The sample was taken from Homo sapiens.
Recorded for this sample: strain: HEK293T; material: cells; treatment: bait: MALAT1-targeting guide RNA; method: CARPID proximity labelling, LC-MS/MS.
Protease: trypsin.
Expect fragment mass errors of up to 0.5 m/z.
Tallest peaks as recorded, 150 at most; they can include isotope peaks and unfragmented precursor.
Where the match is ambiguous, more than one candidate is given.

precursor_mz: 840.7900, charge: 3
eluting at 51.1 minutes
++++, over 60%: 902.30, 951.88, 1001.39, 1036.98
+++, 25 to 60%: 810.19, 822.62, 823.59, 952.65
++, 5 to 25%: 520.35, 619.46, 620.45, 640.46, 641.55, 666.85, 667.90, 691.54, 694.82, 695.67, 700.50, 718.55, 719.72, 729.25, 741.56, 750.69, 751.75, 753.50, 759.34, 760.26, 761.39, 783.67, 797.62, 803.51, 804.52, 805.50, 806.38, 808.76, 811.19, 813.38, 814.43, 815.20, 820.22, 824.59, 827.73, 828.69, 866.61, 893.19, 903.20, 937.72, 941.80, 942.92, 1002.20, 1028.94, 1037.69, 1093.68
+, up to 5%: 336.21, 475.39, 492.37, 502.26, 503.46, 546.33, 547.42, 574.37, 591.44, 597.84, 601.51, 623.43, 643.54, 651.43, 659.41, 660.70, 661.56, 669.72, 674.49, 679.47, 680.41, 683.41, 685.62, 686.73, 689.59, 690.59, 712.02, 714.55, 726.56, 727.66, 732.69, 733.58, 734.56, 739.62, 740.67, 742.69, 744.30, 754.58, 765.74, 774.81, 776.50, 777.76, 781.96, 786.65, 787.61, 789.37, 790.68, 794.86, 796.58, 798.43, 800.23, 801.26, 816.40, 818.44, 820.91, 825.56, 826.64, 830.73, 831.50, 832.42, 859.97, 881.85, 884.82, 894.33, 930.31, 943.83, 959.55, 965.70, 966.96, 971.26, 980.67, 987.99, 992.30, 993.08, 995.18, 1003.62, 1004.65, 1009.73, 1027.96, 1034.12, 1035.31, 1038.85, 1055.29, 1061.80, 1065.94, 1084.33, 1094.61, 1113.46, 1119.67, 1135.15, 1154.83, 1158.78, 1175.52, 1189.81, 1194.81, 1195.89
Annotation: 336.21 b3, 503.46 y4, 520.35 b5, 619.46 b6, 620.45 b6 isotope, 640.46 y5, 641.55 y5 isotope, 691.54 y19(3+), 694.82 y12(2+), 718.55 b7, 719.72 b7 isotope, 729.25 y20(3+), 753.50 y6, 754.58 y6 isotope, 759.34 y13(2+), 783.67 y21(3+), 803.51 a8, 810.19 y14(2+), 866.61 y7, 893.19 y16-H2O(2+), 902.30 y16(2+), 951.88 y17(2+), 965.70 y8, 1001.39 y18(2+), 1003.62 b10, 1036.98 y19(2+), 1093.68 y9, 1094.61 y9 isotope, 1194.81 y10, 1195.89 y10 isotope
Assignment: GDYLAVVLATQ[Deamidated]GHTQVLIHQLSR
Est. probability: 90%
Competing matches: nothing close
Molecular formula: C112H182N32O34
Monoisotopic mass: 2519.3496 Da
Mass error: -0.6 ppm
Explained intensity: 49%
Bond coverage: 16 of 22
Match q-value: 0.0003
From protein: Ribosome biogenesis protein BOP1 (BOP1, Q14137)
Position in protein: 546-568
Neutral mass: 2519.348 Da